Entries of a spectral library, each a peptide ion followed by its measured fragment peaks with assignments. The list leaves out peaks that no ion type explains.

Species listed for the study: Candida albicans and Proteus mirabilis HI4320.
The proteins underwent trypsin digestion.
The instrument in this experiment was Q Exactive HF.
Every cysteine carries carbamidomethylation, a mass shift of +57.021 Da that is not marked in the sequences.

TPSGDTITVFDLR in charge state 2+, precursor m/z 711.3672
m/z 120.0812 intensidad 7 Imm-F
m/z 157.0971 intensidad 12 internal-PS-CO
m/z 158.0927 intensidad 5 y1-NH3
m/z 171.1128 intensidad 42 a2
m/z 173.1282 intensidad 4 internal-TV-CO
m/z 175.1188 intensidad 25 y1
m/z 185.0923 intensidad 9 internal-PS
m/z 199.1080 intensidad 20 b2
m/z 201.1234 intensidad 5 internal-TV
m/z 268.1289 intensidad 5 b3-H2O
m/z 271.1771 intensidad 7 y2-NH3
m/z 286.1402 intensidad 6 b3
m/z 288.2031 intensidad 100 y2
m/z 357.1405 intensidad 21 internal-PSGD
m/z 440.1785 intensidad 8 b5-H2O
m/z 458.1850 intensidad 7 b5
m/z 550.3008 intensidad 8 y4
m/z 649.3701 intensidad 9 y5
m/z 750.4152 intensidad 34 y6
m/z 863.5034 intensidad 12 y7
m/z 964.5449 intensidad 17 y8
m/z 1079.5767 intensidad 6 y9
m/z 1136.6001 intensidad 15 y10
m/z 1205.6007 intensidad 4 y11-H2O
m/z 1223.6261 intensidad 25 y11
Assignment confidence: confident, 99%

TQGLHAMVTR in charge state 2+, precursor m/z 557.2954
m/z 158.0923 intensidad 15 y1-NH3
m/z 175.1191 intensidad 66 y1
m/z 186.0881 intensidad 9 internal-QG
m/z 201.1239 intensidad 17 internal-VT
m/z 209.1036 intensidad 19 internal-HA
m/z 213.0878 intensidad 8 b2-NH3
m/z 230.1140 intensidad 46 b2
m/z 259.1407 intensidad 18 a3
m/z 270.1087 intensidad 9 b3-NH3
m/z 276.1682 intensidad 11 y2
m/z 287.1351 intensidad 57 b3
m/z 299.1718 intensidad 11 internal-QGL
m/z 308.1718 intensidad 15 internal-GLH
m/z 357.6887 intensidad 20 y6²⁺
m/z 375.2362 intensidad 13 y3
m/z 379.2100 intensidad 11 internal-GLHA
m/z 439.2144 intensidad 9 internal-HAMV
m/z 498.2624 intensidad 9 y9-NH3²⁺
m/z 506.2768 intensidad 43 y4
m/z 577.3133 intensidad 100 y5
m/z 714.3727 intensidad 76 y6
m/z 827.4611 intensidad 11 y7
m/z 884.4780 intensidad 66 y8
Assignment confidence: confident, 99%